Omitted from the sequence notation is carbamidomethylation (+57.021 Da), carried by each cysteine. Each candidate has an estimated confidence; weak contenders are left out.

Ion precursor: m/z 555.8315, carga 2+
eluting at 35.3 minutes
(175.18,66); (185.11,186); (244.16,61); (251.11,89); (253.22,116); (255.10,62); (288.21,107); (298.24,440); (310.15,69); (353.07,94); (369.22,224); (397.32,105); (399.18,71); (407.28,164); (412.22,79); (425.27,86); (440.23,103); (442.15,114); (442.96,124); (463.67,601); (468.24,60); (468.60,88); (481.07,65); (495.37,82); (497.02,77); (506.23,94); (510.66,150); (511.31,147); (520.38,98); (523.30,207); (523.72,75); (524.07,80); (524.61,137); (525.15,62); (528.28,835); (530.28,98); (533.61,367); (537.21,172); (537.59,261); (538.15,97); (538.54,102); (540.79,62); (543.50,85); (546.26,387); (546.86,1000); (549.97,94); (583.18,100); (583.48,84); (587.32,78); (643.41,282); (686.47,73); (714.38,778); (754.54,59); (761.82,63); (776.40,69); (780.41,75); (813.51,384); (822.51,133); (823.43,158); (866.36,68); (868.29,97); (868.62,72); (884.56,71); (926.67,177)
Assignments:
* 175.18 = y1
* 185.11 = b2
* 298.24 = b3
* 369.22 = a4
* 397.32 = b4
* 407.28 = y7(2+)
* 463.67 = y8(2+)
* 468.24 = b5
* 511.31 = y4-17 or y9-18(2+)
* 520.38 = y9(2+)
* 528.28 = y4
* 546.86 = parent-18(2+)
* 583.48 = b6
* 643.41 = y5
* 714.38 = y6
* 780.41 = a8
* 813.51 = y7
* 926.67 = y8
Call: ALLVADPQKR (firm)
Modified residues: none
Calculated mass: 1109.6557 Da
Matched intensity: 53%
Source protein: Calmodulin (AB1Y20_019248, A0AB34JUG6)
Location: 261-270

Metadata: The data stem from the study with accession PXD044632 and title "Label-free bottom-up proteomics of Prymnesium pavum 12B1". Material from Prymnesium parvum was analysed. Proteolysis was carried out with trypsin. Acquisition: CID on Orbitrap Fusion. Fragment masses are of low resolution, good to about 0.5 m/z.